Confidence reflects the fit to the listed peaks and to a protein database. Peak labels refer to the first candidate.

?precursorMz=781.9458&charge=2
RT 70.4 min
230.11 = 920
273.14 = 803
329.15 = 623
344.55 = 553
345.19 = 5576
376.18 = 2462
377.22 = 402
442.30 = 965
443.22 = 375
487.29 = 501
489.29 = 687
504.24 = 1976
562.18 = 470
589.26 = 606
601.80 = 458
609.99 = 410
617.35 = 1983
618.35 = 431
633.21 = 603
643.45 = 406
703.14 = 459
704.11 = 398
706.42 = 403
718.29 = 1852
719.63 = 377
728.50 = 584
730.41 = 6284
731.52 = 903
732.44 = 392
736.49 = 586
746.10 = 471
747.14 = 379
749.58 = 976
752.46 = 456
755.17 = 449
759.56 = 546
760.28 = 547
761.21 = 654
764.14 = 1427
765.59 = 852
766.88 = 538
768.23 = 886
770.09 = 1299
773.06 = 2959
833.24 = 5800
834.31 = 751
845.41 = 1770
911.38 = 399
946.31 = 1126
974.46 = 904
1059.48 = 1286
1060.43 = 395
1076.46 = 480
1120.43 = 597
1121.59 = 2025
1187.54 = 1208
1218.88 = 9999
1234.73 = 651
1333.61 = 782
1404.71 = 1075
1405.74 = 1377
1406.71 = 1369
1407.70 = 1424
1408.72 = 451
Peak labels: 376.18 y1 +K[+229.1629]; 504.24 y2 +Q; 617.35 y3 +L; 730.41 y4 +L; 845.41 y5 +D; 974.46 y6 +E; 1121.59 y7 +F; 609.99 y8(2+) +P; 345.19 b1 +[+229.1629]-D; 442.30 b2 +P; 589.26 b3 +F; 718.29 b4 +E; 833.24 b5 +D; 946.31 b6 +L; 1059.48 b7 +L; 1187.54 b8 +Q; 487.29 y2-NH3; 773.06 prec-H2O(2+); 377.22 y1 M+1; 443.22 b2 M+1; 618.35 y3 M+1; 731.52 y4 M+1; 834.31 b5 M+1; 1060.43 b7 M+1
Top candidate: [+229.1629]-DPFEDLLQK[+229.1629]
Conf.: almost certain
Other possibilities: n/a
Modifications: a TMT 6/10/11-plex tag on the N-terminus and a TMT 6/10/11-plex tag on K9 | Formula: C66[13C]8H117N13[15N]2O21 | Calculated mass: 1561.8758 Da | Protein match: DENN domain-containing protein 1A (DENND1A, Q8TEH3) | Position in protein: 972-980 | Organism: Homo sapiens | Order not shown by the fragments: none

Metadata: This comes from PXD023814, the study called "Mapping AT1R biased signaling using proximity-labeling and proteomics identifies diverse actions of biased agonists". The specimen is from Homo sapiens. Recorded for this sample: material: cells (streptavidin-enriched proximity-labeled proteins); genotype: doxycycline-inducible AT1R-APEX overexpression; extract: biotin-streptavidin enrichment; method: TMT multiplexed labeling, Orbitrap. Protease used: trypsin. The data were collected using CID fragmentation. MS2 resolution: low (0.5 m/z tolerance).